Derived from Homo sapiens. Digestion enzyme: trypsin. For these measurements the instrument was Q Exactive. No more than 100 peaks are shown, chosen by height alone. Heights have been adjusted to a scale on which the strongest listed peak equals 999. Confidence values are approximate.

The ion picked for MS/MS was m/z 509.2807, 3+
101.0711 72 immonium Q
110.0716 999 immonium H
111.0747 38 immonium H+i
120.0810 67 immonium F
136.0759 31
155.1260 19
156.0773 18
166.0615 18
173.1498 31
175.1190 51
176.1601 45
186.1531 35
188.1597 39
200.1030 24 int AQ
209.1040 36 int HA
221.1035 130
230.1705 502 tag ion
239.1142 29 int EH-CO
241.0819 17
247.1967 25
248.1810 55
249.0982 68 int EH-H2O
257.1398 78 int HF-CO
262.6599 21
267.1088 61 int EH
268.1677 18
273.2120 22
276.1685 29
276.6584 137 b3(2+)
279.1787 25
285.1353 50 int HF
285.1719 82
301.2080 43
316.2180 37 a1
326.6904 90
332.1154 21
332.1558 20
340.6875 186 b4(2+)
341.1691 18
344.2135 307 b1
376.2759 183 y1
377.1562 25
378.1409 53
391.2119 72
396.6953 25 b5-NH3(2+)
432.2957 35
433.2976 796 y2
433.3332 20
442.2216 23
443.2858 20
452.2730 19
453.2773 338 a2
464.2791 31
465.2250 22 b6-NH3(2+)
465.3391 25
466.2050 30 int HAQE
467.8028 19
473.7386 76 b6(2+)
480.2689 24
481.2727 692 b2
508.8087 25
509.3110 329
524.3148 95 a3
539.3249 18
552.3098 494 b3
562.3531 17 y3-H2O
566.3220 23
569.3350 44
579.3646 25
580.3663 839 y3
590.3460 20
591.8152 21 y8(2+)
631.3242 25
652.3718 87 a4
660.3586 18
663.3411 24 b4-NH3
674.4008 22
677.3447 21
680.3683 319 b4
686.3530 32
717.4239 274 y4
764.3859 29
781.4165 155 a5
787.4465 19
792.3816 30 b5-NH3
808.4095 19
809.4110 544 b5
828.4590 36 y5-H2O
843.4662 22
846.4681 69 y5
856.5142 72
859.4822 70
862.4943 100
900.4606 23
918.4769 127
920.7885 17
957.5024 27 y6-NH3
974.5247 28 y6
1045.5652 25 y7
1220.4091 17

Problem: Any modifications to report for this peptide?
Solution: Yes. Present: a TMT 6/10/11-plex tag on the N-terminus and a TMT 6/10/11-plex tag on K9.

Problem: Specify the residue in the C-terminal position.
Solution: Lysine [K].

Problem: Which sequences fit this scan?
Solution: (tmt)-NHAQEHFGK(tmt)
Certainty: 0.99

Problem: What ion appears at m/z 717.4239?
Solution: The annotation at m/z 717.4239 is y4, which stands for the last 4 residues (HFGK), charge 1+.